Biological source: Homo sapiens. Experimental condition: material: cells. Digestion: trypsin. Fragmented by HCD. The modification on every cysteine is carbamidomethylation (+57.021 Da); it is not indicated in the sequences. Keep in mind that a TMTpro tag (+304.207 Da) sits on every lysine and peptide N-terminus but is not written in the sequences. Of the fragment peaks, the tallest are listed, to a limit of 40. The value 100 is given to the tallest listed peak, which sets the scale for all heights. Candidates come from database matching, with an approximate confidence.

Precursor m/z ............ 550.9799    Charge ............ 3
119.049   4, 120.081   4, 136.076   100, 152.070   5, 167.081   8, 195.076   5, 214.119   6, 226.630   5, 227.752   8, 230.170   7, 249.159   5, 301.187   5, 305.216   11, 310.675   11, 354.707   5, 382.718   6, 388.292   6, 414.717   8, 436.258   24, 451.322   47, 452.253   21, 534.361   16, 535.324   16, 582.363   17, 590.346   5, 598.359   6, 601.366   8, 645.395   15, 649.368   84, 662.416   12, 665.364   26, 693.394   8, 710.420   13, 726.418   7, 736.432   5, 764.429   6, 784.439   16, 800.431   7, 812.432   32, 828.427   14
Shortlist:
#1 M[+15.9949]VNYIQMK (prob. 95%)
Modified residues: oxidation on M1
Calculated monoisotopic mass: 1649.9130 Da
Error: +2.9 ppm
From protein: Twinfilin-2 (TWF2, Q6IBS0)
Residues: 197-204
Precursor neutral mass: 1649.918 Da
Residues the ladder does not order: V2-N3
What each peak is:
451.322: y1
582.363: y2
710.420: y3
452.253: b1
665.364: b3
828.427: b4
693.394: y3-NH3
601.366: b3-CH4SO
764.429: b4-CH4SO
800.431: a4
214.119: int(VN)
136.076: imm(Y)
305.216: cleaved tag